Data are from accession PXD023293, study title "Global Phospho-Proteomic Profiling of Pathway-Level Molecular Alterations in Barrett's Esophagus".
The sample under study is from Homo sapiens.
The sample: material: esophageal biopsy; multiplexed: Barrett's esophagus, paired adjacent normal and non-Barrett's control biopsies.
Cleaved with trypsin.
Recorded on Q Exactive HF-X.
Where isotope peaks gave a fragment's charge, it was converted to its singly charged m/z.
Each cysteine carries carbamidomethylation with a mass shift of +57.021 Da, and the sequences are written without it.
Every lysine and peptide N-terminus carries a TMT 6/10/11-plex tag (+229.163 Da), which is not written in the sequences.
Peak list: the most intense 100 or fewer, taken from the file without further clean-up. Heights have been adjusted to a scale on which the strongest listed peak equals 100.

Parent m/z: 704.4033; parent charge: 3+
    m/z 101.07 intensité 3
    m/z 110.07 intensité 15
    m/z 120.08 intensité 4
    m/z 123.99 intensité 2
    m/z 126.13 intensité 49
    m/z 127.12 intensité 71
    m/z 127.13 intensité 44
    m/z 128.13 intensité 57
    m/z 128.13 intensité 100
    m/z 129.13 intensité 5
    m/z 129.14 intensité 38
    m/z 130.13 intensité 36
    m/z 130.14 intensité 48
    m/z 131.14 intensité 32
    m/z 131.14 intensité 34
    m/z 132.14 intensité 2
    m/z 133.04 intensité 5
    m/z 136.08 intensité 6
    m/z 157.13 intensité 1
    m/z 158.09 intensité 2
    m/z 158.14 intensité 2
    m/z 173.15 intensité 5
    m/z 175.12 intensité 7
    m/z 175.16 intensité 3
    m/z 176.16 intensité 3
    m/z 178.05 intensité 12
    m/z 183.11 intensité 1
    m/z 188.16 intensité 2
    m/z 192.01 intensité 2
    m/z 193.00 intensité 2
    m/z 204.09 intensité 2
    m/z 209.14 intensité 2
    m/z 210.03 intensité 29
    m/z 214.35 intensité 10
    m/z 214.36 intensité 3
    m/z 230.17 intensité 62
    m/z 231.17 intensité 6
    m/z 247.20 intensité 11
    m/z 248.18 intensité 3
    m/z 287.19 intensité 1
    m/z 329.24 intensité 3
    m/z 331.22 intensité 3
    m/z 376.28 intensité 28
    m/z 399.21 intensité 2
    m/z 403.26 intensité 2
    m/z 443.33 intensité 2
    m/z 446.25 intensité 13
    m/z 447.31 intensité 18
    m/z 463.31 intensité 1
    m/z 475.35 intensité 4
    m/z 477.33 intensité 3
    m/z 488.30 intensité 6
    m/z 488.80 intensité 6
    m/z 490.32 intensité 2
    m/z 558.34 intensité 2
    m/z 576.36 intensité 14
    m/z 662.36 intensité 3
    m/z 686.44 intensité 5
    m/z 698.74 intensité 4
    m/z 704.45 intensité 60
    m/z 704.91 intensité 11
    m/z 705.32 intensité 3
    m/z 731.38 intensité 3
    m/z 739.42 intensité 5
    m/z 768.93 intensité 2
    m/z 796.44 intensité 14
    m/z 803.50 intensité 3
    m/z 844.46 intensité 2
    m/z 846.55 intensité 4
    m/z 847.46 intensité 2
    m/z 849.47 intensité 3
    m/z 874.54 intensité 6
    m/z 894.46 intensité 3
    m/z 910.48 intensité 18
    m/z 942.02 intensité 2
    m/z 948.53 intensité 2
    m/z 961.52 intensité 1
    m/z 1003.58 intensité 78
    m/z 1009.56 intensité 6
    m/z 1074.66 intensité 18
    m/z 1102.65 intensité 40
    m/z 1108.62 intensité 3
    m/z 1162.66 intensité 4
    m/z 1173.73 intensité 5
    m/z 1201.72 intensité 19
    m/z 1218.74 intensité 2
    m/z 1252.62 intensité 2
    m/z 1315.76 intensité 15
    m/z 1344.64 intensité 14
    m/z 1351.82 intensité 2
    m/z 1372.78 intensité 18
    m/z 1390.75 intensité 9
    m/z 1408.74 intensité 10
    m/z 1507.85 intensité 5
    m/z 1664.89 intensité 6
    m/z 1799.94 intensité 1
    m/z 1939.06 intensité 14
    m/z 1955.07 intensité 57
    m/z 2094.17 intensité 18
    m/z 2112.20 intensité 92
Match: TDKAEVVNGYEAK
ID confidence: 99%
Formula: C85[13C]12H158N19[15N]3O29; Precursor mass error: +0.1 ppm; Explained intensity: 65%; Bonds covered: 12 of 12; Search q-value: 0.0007; Protein: Ankyrin repeat domain-containing protein 13A (ANKRD13A, Q8IZ07); Neutral mass: 2110.188 Da; Order not shown by the fragments: none
Explained peaks: 126.13 = reporter ion, 127.12 = reporter ion, 127.13 = reporter ion, 128.13 = reporter ion, 128.13 = reporter ion, 129.13 = reporter ion, 129.14 = reporter ion, 130.13 = reporter ion, 130.14 = reporter ion, 131.14 = reporter ion, 131.14 = reporter ion, 132.14 = reporter ion 13C, 136.08 = imm. Y, 230.17 = intact tag, 231.17 = intact tag 13C, 331.22 = b1+, 376.28 = y1+, 446.25 = b2+, 447.31 = y2+, 558.34 = y3-H2O+, 576.36 = y3+, 698.74 = precursor-NH3+++, 739.42 = y4+, 796.44 = y5+, 803.50 = b3+, 846.55 = a4+, 874.54 = b4+, 910.48 = y6+, 1003.58 = b5+, 1009.56 = y7+, 1074.66 = a6+, 1102.65 = b6+, 1108.62 = y8+, 1173.73 = a7+, 1201.72 = b7+, 1315.76 = b8+, 1372.78 = b9+, 1664.89 = b11+